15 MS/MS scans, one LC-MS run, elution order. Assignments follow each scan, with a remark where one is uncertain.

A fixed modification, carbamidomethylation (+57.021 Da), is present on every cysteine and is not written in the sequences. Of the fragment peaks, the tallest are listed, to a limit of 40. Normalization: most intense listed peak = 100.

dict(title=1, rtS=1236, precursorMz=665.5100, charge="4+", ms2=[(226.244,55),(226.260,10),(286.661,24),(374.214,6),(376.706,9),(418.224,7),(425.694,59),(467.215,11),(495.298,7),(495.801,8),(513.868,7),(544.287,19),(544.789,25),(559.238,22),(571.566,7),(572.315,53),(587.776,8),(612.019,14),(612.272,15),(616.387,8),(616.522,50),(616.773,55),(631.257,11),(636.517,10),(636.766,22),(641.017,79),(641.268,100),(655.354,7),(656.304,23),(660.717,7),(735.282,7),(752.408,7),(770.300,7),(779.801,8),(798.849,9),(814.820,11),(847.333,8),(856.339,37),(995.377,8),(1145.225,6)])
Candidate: HSHHHHS[Phospho]SSTPSSAAT[Phospho]PT[Phospho]PTAGAR (long shot, 15%); HSHHHHSSST[Phospho]PSSAAT[Phospho]PT[Phospho]PTAGAR (long shot, 15%); HS[Phospho]HHHHSSSTPSSAAT[Phospho]PT[Phospho]PTAGAR (long shot, 15%); HSHHHHSS[Phospho]STPSSAAT[Phospho]PT[Phospho]PTAGAR (long shot, 10%)
Localization is not certain.
Assignments, taking the likeliest candidate:
m/z 286.661: y6++
m/z 374.214: y4+
m/z 376.706: y8-H3PO4++
m/z 425.694: y8++
m/z 467.215: y9-H3PO4++
m/z 559.238: b10-H3PO4++
m/z 572.315: y6+
m/z 641.017: prec-H3PO4++++
m/z 641.268: prec-H3PO4++++ isotope
m/z 655.354: y7-H3PO4+
m/z 752.408: y8-H3PO4+
m/z 770.300: b14-H2O++
m/z 814.820: b15++
m/z 856.339: b16-H3PO4++
m/z 995.377: b18-H3PO4++

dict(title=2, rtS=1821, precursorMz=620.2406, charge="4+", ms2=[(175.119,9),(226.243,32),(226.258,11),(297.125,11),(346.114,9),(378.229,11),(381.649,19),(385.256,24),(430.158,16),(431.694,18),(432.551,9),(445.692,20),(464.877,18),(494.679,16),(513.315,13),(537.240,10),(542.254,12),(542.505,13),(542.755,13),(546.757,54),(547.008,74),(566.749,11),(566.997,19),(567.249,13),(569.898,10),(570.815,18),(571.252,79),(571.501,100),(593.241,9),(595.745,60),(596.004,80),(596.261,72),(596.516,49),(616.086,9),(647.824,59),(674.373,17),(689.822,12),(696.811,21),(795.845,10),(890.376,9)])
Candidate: RHDS[Phospho]DVS[Phospho]EPES[Phospho]EDNKQPLR (likely, 80%)
Assignments:
m/z 175.119: y1+
m/z 297.125: b5-H3PO4++
m/z 346.114: b5++
m/z 378.229: y6++
m/z 385.256: y3+
m/z 430.158: b7-H3PO4++
m/z 464.877: y11+++
m/z 494.679: b8-H3PO4++
m/z 513.315: y4+
m/z 593.241: b5-H3PO4+
m/z 595.745: prec-H3PO4++++
m/z 647.824: y11-H3PO4++
m/z 696.811: y11++
m/z 795.845: y13-H3PO4++

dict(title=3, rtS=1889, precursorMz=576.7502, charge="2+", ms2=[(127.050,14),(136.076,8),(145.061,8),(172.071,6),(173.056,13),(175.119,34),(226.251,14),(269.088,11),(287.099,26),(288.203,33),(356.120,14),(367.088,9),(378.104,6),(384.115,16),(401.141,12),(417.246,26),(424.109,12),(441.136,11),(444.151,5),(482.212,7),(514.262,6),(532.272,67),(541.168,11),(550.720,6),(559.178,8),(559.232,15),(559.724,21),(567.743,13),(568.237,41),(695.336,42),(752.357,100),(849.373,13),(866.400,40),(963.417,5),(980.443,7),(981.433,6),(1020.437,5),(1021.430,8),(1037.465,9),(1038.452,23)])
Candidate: N[Deamidated]GNNGYDEIR (very likely, 95%)
Assignments:
m/z 136.076: Imm-Y
m/z 145.061: a2+
m/z 172.071: int. GN
m/z 173.056: b2+
m/z 175.119: y1+
m/z 269.088: b3-H2O+
m/z 287.099: b3+
m/z 288.203: y2+
m/z 384.115: b4-NH3+
m/z 401.141: b4+
m/z 417.246: y3+
m/z 441.136: b5-NH3+
m/z 482.212: y8-NH3++
m/z 514.262: y4-H2O+
m/z 532.272: y4+
m/z 567.743: prec-H2O++
m/z 568.237: prec-NH3++
m/z 695.336: y5+
m/z 752.357: y6+
m/z 849.373: y7-NH3+
m/z 866.400: y7+
m/z 963.417: y8-NH3+
m/z 980.443: y8+
m/z 1020.437: y9-NH3+
m/z 1037.465: y9+

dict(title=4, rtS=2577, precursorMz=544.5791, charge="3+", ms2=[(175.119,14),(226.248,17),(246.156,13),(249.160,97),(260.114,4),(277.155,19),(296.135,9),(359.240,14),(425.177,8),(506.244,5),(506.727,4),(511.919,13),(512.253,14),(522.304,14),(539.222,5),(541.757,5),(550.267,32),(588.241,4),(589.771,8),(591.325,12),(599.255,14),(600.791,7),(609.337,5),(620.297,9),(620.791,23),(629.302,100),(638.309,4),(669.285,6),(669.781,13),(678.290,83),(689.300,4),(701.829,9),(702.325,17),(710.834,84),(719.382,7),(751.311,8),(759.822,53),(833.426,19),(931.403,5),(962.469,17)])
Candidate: LYGTHENQS[Phospho]YLAR (near certain, 99%)
Assignments:
m/z 175.119: y1+
m/z 246.156: y2+
m/z 249.160: a2+
m/z 277.155: b2+
m/z 296.135: int. GTH
m/z 359.240: y3+
m/z 425.177: int. GTHE
m/z 506.727: b9-H3PO4++
m/z 511.919: prec-H3PO4+++
m/z 512.253: prec-H3PO4+++ isotope
m/z 522.304: y4+
m/z 550.267: y9-H3PO4++
m/z 591.325: y5-H3PO4+
m/z 599.255: y9++
m/z 600.791: y10-H3PO4++
m/z 629.302: y11-H3PO4++
m/z 669.285: y11-H2O++
m/z 669.781: y11-NH3++
m/z 678.290: y11++
m/z 689.300: y5+
m/z 710.834: y12-H3PO4++
m/z 719.382: y6-H3PO4+
m/z 751.311: y12-NH3++
m/z 759.822: y12++
m/z 833.426: y7-H3PO4+
m/z 931.403: y7+
m/z 962.469: y8-H3PO4+

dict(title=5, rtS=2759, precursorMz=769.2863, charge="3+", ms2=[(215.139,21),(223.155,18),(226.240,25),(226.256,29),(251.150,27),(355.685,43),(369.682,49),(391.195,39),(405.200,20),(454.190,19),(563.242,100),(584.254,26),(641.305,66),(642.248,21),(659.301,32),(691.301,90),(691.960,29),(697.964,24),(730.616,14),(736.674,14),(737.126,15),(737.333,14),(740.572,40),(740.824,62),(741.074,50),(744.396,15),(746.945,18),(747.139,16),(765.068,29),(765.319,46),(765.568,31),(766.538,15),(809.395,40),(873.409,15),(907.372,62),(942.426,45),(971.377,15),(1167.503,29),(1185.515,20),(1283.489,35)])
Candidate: HITYGS[Phospho]PASS[Phospho]SSS[Phospho]IQGDSER (long shot, 35%); HITYGS[Phospho]PASSS[Phospho]SS[Phospho]IQGDSER (long shot, 20%); HITYGS[Phospho]PASSSS[Phospho]S[Phospho]IQGDSER (long shot, 15%); HITYGS[Phospho]PAS[Phospho]SSSS[Phospho]IQGDSER (long shot, 5%)
Localization is not certain.
Assignments, taking the likeliest candidate:
m/z 215.139: int. IT
m/z 223.155: a2+
m/z 251.150: b2+
m/z 369.682: b7-H3PO4++
m/z 391.195: y3+
m/z 405.200: b8-H3PO4++
m/z 454.190: b8++
m/z 563.242: y5+
m/z 641.305: b6-H3PO4+
m/z 691.301: y6+
m/z 809.395: b8-H3PO4+
m/z 873.409: y8-H3PO4+
m/z 907.372: b8+
m/z 971.377: y8+

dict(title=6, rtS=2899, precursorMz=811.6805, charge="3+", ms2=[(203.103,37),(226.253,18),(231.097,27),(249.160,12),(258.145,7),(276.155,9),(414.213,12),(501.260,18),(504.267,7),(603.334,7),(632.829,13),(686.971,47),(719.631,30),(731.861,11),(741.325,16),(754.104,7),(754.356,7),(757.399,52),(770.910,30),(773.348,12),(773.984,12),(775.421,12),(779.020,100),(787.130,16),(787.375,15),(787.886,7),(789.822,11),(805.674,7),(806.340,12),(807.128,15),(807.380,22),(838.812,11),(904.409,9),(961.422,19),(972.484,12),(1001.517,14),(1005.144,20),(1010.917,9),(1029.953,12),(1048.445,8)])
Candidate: IYHDNDDES[Phospho]HRVDPGSPFPR (very likely, 90%)
Assignments:
m/z 249.160: a2+
m/z 414.213: b3+
m/z 603.334: y5+
m/z 632.829: y11++
m/z 719.631: y18+++
m/z 731.861: y13-H3PO4++
m/z 757.399: y7+
m/z 773.984: y19+++
m/z 779.020: prec-H3PO4+++
m/z 789.822: b13-H3PO4++
m/z 805.674: prec-H2O+++
m/z 838.812: b13++
m/z 961.422: y17-H3PO4++
m/z 1029.953: y18-H3PO4++

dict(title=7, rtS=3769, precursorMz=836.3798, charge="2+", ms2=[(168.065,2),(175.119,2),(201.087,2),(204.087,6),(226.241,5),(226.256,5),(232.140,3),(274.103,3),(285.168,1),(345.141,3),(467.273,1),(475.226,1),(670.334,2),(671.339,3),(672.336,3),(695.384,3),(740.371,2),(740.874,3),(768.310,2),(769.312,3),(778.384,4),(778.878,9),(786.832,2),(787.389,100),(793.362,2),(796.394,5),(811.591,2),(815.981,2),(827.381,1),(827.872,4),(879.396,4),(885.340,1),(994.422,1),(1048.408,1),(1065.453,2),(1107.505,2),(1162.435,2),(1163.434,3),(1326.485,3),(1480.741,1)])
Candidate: RQLS[Phospho]IDQFENEGR (very likely, 90%)
Assignments:
m/z 175.119: y1+
m/z 232.140: y2+
m/z 285.168: b2+
m/z 467.273: b4-H3PO4+
m/z 475.226: y4+
m/z 695.384: b6-H3PO4+
m/z 787.389: prec-H3PO4++
m/z 793.362: b6+
m/z 827.381: prec-H2O++
m/z 827.872: prec-NH3++
m/z 879.396: y7+
m/z 994.422: y8+
m/z 1107.505: y9+

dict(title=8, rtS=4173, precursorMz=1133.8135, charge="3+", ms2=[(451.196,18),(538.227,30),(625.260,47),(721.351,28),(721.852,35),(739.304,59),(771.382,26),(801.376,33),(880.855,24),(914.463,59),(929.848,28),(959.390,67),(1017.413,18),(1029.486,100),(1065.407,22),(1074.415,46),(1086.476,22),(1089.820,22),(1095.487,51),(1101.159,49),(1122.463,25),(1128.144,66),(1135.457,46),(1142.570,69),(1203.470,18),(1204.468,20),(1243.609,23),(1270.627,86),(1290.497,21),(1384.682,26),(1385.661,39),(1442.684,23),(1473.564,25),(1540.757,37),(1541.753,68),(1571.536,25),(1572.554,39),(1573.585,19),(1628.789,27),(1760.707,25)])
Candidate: VVSRDDELDLQN[Deamidated]GVSTVS[Phospho]NSEDGYNSSM[Oxidation]ER (very likely, 90%)
Assignments:
m/z 451.196: y3+
m/z 538.227: y4+
m/z 625.260: y5+
m/z 721.852: b13++
m/z 739.304: y6+
m/z 771.382: b14++
m/z 801.376: b7+
m/z 880.855: y16-H3PO4++
m/z 914.463: b8+
m/z 929.848: y16++
m/z 959.390: y8+
m/z 1029.486: b9+
m/z 1065.407: y19++
m/z 1074.415: y9+
m/z 1101.159: prec-H3PO4+++
m/z 1128.144: prec-NH3+++
m/z 1142.570: b10+
m/z 1203.470: y10+
m/z 1204.468: y10+ isotope
m/z 1270.627: b11+
m/z 1290.497: y11+
m/z 1385.661: b12+
m/z 1442.684: b13+
m/z 1473.564: y13-H3PO4+
m/z 1541.753: b14+
m/z 1571.536: y13+
m/z 1628.789: b15+
m/z 1760.707: y16-H3PO4+

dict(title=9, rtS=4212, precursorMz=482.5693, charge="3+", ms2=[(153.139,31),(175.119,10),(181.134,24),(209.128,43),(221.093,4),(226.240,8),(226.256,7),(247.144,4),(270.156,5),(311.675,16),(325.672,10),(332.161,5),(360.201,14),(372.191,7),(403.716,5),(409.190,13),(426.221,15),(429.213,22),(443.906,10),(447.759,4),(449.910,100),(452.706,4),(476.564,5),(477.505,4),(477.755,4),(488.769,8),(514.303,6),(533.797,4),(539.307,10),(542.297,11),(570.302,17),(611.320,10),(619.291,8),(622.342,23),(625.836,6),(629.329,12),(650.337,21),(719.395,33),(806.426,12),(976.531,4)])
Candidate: GNGISISLPHQS[Phospho]R (long shot, 35%); GNGISISPLHQS[Phospho]R (long shot, 5%)
These differ by one swap of neighbours.
Assignments, taking the likeliest candidate:
m/z 175.119: y1+
m/z 360.201: y6-H3PO4++
m/z 372.191: int. NGIS
m/z 403.716: y7-H3PO4++
m/z 409.190: y6++
m/z 429.213: b5+
m/z 449.910: prec-H3PO4+++
m/z 452.706: y7++
m/z 476.564: prec-H2O+++
m/z 488.769: b10++
m/z 514.303: a6+
m/z 542.297: b6+
m/z 611.320: b7-H2O+
m/z 629.329: b7+
m/z 719.395: y6-H3PO4+
m/z 806.426: y7-H3PO4+
m/z 976.531: b10+

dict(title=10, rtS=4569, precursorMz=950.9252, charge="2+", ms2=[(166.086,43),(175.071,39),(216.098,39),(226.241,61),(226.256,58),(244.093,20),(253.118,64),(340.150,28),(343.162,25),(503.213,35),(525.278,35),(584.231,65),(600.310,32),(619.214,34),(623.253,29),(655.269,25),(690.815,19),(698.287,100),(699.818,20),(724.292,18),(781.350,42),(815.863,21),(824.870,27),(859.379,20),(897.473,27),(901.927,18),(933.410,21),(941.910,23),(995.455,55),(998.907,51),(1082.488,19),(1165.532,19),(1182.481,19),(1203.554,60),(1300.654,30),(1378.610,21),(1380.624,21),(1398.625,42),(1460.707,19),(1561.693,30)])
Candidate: SSS[Phospho]VTRPSISTSQYSSF (likely, 70%); SS[Phospho]SVTRPSISTSQYSSF (long shot, 20%)
Localization is not certain.
Assignments, taking the likeliest candidate:
m/z 166.086: y1+
m/z 175.071: b2+
m/z 216.098: int. SQ
m/z 244.093: b3-H3PO4+
m/z 253.118: y2+
m/z 340.150: y3+
m/z 343.162: b4-H3PO4+
m/z 503.213: y4+
m/z 600.310: b6-H3PO4+
m/z 690.815: b13-H2O++
m/z 698.287: b6+
m/z 699.818: b13++
m/z 781.350: b14++
m/z 815.863: b15-H2O++
m/z 824.870: b15++
m/z 859.379: b16-H2O++
m/z 897.473: b9-H3PO4+
m/z 901.927: prec-H3PO4++
m/z 941.910: prec-H2O++
m/z 995.455: b9+
m/z 1082.488: b10+
m/z 1165.532: b11-H2O+
m/z 1203.554: y11+
m/z 1300.654: b13-H3PO4+
m/z 1380.624: b13-H2O+
m/z 1398.625: b13+
m/z 1460.707: y13+
m/z 1561.693: b14+

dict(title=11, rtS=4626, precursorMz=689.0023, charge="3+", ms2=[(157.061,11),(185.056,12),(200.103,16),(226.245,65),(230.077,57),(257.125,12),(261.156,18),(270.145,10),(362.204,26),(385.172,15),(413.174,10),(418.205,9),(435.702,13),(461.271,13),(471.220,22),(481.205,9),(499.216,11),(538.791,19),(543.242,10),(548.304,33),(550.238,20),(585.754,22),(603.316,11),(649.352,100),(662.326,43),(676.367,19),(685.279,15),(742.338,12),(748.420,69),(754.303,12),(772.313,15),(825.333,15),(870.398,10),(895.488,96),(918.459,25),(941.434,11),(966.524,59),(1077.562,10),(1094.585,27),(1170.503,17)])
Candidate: N[Deamidated]NPTADASAQQAFVTSVTNK (likely, 80%); NN[Deamidated]PTADASAQQAFVTSVTNK (long shot, 20%)
Localization is not certain.
Assignments, taking the likeliest candidate:
m/z 200.103: int. AQ
m/z 230.077: b2+
m/z 257.125: int. QQ
m/z 261.156: y2+
m/z 270.145: int. PTA
m/z 362.204: y3+
m/z 385.172: int. PTAD
m/z 461.271: y4+
m/z 471.220: a5+
m/z 481.205: b5-H2O+
m/z 499.216: b5+
m/z 538.791: y10-H2O++
m/z 543.242: int. PTADAS
m/z 548.304: y5+
m/z 603.316: y11-NH3++
m/z 649.352: y6+
m/z 685.279: b7+
m/z 748.420: y7+
m/z 754.303: b8-H2O+
m/z 772.313: b8+
m/z 825.333: b9-H2O+
m/z 895.488: y8+
m/z 918.459: y18++
m/z 966.524: y9+
m/z 1077.562: y10-NH3+
m/z 1094.585: y10+
m/z 1170.503: b12+

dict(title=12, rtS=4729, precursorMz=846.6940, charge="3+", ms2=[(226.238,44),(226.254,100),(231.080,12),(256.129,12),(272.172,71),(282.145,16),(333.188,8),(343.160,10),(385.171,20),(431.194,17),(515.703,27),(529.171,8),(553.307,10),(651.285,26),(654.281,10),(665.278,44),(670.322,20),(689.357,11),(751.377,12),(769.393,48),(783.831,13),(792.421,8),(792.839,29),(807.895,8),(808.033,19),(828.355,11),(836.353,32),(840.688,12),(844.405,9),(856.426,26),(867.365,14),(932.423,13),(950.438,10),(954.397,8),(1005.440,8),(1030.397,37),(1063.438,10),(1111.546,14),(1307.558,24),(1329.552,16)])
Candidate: S[Phospho]LTM[Oxidation]PAAVSPGTPTTPTT[Phospho]PTT[Phospho]PR (toss-up, 55%); S[Phospho]LTM[Oxidation]PAAVSPGTPTTPT[Phospho]TPTT[Phospho]PR (long shot, 15%); SLT[Phospho]M[Oxidation]PAAVSPGTPTTPTT[Phospho]PTT[Phospho]PR (long shot, 5%); S[Phospho]LTM[Oxidation]PAAVSPGTPTTPTT[Phospho]PT[Phospho]TPR (long shot, 5%)
Localization is not certain.
Assignments, taking the likeliest candidate:
m/z 256.129: int. PGT
m/z 272.172: y2+
m/z 343.160: int. SPGT
m/z 431.194: b4-H3PO4+
m/z 515.703: y8++
m/z 529.171: b4+
m/z 553.307: y5-H3PO4+
m/z 651.285: y5+
m/z 665.278: y11++
m/z 670.322: b7-H3PO4+
m/z 769.393: b8-H3PO4+
m/z 783.831: y14-H2O++
m/z 792.839: y14++
m/z 836.353: y15++
m/z 840.688: prec-H2O+++
m/z 856.426: b9-H3PO4+
m/z 867.365: b8+
m/z 932.423: y8-H3PO4+
m/z 954.397: b9+
m/z 1005.440: y19++
m/z 1030.397: y8+
m/z 1111.546: b12-H3PO4+
m/z 1329.552: y11+

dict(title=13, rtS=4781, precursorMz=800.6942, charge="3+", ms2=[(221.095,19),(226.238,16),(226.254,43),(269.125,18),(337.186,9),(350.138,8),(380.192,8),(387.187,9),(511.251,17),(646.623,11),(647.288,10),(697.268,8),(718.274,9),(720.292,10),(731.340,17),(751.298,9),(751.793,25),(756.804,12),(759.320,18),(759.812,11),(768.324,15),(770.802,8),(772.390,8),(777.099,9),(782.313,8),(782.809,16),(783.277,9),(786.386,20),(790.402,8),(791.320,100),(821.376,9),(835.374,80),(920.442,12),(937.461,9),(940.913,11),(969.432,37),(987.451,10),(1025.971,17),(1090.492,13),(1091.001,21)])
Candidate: IEHM[Oxidation]DAGS[Phospho]PARPTPIPNGIEAM (likely, 65%); IEHM[Oxidation]DAGSPARPT[Phospho]PIPNGIEAM (long shot, 20%)
Localization is not certain.
Assignments, taking the likeliest candidate:
m/z 221.095: y2+
m/z 269.125: int. PNG
m/z 350.138: y3+
m/z 380.192: b3+
m/z 511.251: int. PNGIE
m/z 731.340: y7+
m/z 786.386: b15-H3PO4++
m/z 835.374: b15++
m/z 920.442: b18-H3PO4++
m/z 940.913: b17++
m/z 969.432: b18++
m/z 1025.971: b19++
m/z 1090.492: b20++
m/z 1091.001: b20++ isotope

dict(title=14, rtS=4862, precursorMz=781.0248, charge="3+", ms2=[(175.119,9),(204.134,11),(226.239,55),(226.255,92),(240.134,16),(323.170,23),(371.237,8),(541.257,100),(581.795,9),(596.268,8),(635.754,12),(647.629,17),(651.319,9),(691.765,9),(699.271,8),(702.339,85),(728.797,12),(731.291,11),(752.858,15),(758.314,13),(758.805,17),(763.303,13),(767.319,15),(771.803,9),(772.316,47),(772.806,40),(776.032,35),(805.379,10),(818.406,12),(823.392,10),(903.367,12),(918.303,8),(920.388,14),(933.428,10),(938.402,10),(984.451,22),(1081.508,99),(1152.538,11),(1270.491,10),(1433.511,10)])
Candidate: QKS[Phospho]QN[Deamidated]GLTPGPAPGFENFAGSR (likely, 75%); Q[Deamidated]KS[Phospho]QNGLTPGPAPGFENFAGSR (long shot, 10%)
Assignments, taking the likeliest candidate:
m/z 175.119: y1+
m/z 240.134: b2-NH3+
m/z 323.170: int. PGPA
m/z 541.257: y10++
m/z 581.795: b12-H3PO4++
m/z 651.319: y6+
m/z 702.339: y14++
m/z 752.858: y15++
m/z 920.388: b8-H2O+
m/z 938.402: b8+
m/z 984.451: y9+
m/z 1081.508: y10+
m/z 1152.538: y11+

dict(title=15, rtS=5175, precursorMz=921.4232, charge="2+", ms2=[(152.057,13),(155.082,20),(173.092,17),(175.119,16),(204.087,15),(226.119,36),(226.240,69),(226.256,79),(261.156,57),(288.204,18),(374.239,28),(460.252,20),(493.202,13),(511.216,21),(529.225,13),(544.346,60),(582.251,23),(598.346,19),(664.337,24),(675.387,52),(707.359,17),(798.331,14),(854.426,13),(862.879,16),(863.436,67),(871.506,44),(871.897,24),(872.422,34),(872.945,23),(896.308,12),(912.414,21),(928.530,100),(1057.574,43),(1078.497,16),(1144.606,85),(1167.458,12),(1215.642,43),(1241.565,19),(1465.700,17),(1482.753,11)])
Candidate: ATASS[Phospho]EASEGPVMGLINK (likely, 80%); ATAS[Phospho]SEASEGPVMGLINK (long shot, 15%)
Localization is not certain.
Assignments, taking the likeliest candidate:
m/z 155.082: b2-H2O+
m/z 173.092: b2+
m/z 226.119: b3-H2O+
m/z 261.156: y2+
m/z 374.239: y3+
m/z 529.225: b6-H3PO4+
m/z 544.346: y5+
m/z 664.337: y13-NH3++
m/z 675.387: y6+
m/z 707.359: y14-H3PO4++
m/z 871.506: y8+
m/z 896.308: b9-H2O+
m/z 912.414: prec-H2O++
m/z 928.530: y9+
m/z 1057.574: y10+
m/z 1144.606: y11+
m/z 1167.458: b12+
m/z 1215.642: y12+

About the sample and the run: Origin (species): Arabidopsis thaliana. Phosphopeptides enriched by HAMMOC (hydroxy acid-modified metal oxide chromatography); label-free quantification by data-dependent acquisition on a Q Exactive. The sample: strain: Col-0; genotype: wild type; material: root; treatment: abscisic acid (ABA); dose: 50 µM; time: 0 min; extract: phosphopeptide enrichment (HAMMOC). Proteins were cut into peptides with trypsin. Spectra were recorded on Q Exactive using HCD fragmentation.